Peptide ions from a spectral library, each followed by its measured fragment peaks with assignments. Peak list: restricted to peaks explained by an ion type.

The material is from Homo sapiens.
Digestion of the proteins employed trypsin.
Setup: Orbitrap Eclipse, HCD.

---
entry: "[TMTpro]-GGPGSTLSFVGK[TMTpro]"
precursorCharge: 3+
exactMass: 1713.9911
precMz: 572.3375
mz: [120.081,173.128,183.113,187.144,201.123,207.113,215.139,235.108,284.160,302.171,304.209,305.214,362.236,419.257,451.320,490.331,508.341,607.410,632.368,642.353,660.363,733.416,743.400,754.477,761.410,841.509,846.499,856.484,874.494,933.531,943.515,961.525,1090.583]
rel: [31,1,4,4,2,10,1,5,11,2,1,7,6,37,26,2,100,36,5,21,32,5,31,9,35,8,2,2,6,2,36,8,2]
label: ["Imm-F","int. LS-CO","int. LS-H2O","int. TL-CO","int. LS","int. SF-CO","int. TL","int. SF","int. STL-H2O","int. STL","y3++","whole tag","b1","b2","y1","y2-H2O","y2","y3","a5","b5-H2O","b5","a6","b6-H2O","y4","b6","y5","a7","b7-H2O","b7","a8","b8-H2O","b8","b9-H2O"]
Conf.: secure

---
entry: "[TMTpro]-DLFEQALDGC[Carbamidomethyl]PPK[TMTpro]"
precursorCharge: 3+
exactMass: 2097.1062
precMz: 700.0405
mz: [120.080,274.689,305.213,323.215,420.240,451.318,530.360,533.324,548.371,645.423,680.391,809.432,937.490,1008.527,1009.531]
rel: [3,20,5,10,4,30,1,8,100,14,9,6,4,3,4]
label: ["Imm-F","y2++","whole tag","y3++","b1","y1","y2-H2O","b2","y2","y3","b3","b4","b5","b6","b6 M+1"]
Conf.: secure

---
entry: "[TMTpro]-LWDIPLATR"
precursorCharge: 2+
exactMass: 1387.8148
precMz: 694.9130
mz: [112.086,158.092,159.091,175.118,259.140,282.180,305.214,330.176,347.203,390.303,418.298,540.313,557.339,604.377,653.394,670.423,685.908,719.403,785.450,804.491,832.486,971.528,1042.624,1113.663]
rel: [4,3,3,17,5,5,17,6,3,7,29,12,23,5,5,100,4,46,6,4,29,20,3,4]
label: ["Imm-R-NH3","y1-NH3","Imm-W","y1","y2-NH3","int. PLA","whole tag","y3-NH3","y3","a1","b1","y5-NH3","y5","b2","y6-NH3","y6","precursor-H2O++","b3","y7","a4","b4","y8","b6","b7"]
Conf.: secure

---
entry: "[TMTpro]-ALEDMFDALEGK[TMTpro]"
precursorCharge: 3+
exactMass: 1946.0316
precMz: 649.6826
mz: [120.080,157.133,159.076,185.128,187.071,215.138,219.079,226.163,227.066,235.107,243.133,245.076,247.074,254.674,263.102,300.155,305.214,334.139,348.256,358.160,376.251,394.142,451.319,489.335,508.340,509.169,590.382,618.377,637.383,715.393,733.403,750.466,821.504,836.448,846.433,864.443,936.530,983.516,1011.511,1126.537,1169.579,1197.575]
rel: [29,3,1,2,2,3,3,3,1,2,4,3,2,2,15,1,5,4,2,2,13,7,13,14,69,3,1,17,45,3,100,10,3,4,4,56,2,1,3,18,1,10]
label: ["Imm-F","int. AL-CO","int. DA-CO","int. AL","int. DA","int. LE-CO","int. DM-CO","y1++","int. ED-H2O","int. FD-CO","int. LE","int. ED","int. DM","y2++","int. FD","int. DAL","whole tag","int. FDA","a1","int. LED","b1","int. DMF","y1","b2","y2","int. DMFD","a3","b3","y3","b4-H2O","b4","y4","y5","a5","b5-H2O","b5","y6","a6","b6","b7","a8","b8"]
Conf.: secure